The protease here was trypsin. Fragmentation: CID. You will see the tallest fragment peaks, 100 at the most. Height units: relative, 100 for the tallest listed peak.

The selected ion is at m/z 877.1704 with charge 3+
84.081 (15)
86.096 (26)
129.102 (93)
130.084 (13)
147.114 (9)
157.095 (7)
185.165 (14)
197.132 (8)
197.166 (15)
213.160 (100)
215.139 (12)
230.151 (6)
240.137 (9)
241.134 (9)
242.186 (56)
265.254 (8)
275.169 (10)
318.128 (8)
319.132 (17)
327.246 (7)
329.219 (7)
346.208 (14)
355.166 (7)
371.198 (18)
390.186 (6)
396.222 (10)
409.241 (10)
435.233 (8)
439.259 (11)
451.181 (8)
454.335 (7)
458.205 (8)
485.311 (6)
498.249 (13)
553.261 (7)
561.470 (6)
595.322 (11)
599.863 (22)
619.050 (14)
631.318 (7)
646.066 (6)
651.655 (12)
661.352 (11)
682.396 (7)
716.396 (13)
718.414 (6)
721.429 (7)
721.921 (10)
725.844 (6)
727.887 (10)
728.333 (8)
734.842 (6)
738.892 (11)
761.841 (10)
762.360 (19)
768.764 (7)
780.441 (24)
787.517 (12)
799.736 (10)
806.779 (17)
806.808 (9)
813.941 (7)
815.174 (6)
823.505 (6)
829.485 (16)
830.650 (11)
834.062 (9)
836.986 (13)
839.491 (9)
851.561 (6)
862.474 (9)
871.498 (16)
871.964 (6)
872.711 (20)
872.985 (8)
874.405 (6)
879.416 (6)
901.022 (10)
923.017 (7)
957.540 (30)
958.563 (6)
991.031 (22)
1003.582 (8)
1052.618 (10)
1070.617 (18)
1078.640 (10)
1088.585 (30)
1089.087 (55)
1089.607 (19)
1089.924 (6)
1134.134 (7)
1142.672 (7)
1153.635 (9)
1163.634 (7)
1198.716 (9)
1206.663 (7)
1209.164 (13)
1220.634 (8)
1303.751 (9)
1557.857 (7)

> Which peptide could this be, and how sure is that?
IVLKPVHTDADIEKIQLEIQAGAK
Assignment confidence: 99%

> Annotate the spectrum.
immonium K-NH3: 84.081
immonium L/I: 86.096
y1-H2O: 129.102
y1-NH3: 130.084
y1: 147.114
a2: 185.165
b2: 213.160
y3: 275.169
y4: 346.208
int(PVHT): 435.233
b4: 454.335
b11++: 595.322
y11++: 599.863
y7: 716.396
b14++: 780.441
b7: 787.517
y15++: 813.941
y8: 829.485
b15++: 836.986
y16-H2O++: 862.474
precursor-NH3+++: 871.498
b16++: 901.022
y9: 957.540
b9: 1003.582
y10-H2O: 1052.618
y10: 1070.617
b19++: 1078.640
y20++: 1088.585
y20++ 13C: 1089.087
b20-NH3++: 1134.134
b20++: 1142.672
y11: 1198.716
b22++: 1206.663
y22++: 1209.164

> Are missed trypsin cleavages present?
It contains 1, located after K14.

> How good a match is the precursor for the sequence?
The calculated m/z equals 877.1690; accordingly, the error equals +1.6 ppm.